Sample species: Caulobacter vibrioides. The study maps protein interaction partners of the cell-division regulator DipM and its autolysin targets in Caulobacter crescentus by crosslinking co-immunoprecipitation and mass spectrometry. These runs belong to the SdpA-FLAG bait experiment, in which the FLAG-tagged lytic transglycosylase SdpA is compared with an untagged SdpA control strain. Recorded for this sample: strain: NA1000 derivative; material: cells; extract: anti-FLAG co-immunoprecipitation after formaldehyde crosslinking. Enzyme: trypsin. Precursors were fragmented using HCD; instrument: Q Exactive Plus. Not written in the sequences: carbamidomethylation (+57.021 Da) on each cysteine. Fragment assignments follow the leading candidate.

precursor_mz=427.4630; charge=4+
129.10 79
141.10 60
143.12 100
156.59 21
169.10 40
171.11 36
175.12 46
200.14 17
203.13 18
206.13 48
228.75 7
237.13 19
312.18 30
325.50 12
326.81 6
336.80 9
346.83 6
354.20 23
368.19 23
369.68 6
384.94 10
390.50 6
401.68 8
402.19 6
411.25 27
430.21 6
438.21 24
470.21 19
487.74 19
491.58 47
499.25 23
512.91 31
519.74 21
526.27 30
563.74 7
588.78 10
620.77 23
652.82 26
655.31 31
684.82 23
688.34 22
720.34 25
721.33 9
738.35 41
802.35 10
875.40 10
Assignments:
175.12,y1 +R
312.18,y2 +H
156.59,y2²⁺
411.25,y3 +V
206.13,y3²⁺
526.27,y4 +D
655.31,y5 +E
802.35,y6 +M(ox)
401.68,y6²⁺
470.21,y7²⁺ +H
519.74,y8²⁺ +V
346.83,y8³⁺
620.77,y10²⁺ +SD
684.82,y11²⁺ +K
720.34,y12²⁺ +A
512.91,y13³⁺ +P
384.94,y13⁴⁺
171.11,b2 +VA
738.35,y6-CH4SO
369.68,y6-CH4SO²⁺
438.21,y7-CH4SO²⁺
487.74,y8-CH4SO²⁺
588.78,y10-CH4SO²⁺
652.82,y11-CH4SO²⁺
688.34,y12-CH4SO²⁺
143.12,a2
141.10,int. AP-CO
169.10,int. AP
200.14,int. AK
237.13,int. VH
499.25,int. PAKSD
Candidates, best first:
#1 VAPAKSDVHM(ox)EDVHR | 99%
Molecular formula: C71H115N23O24S
Precursor mass error: +1.3 ppm
Bonds covered: 12 of 14
Species: Caulobacter vibrioides
Order taken from the database: V1-A2, S6-D7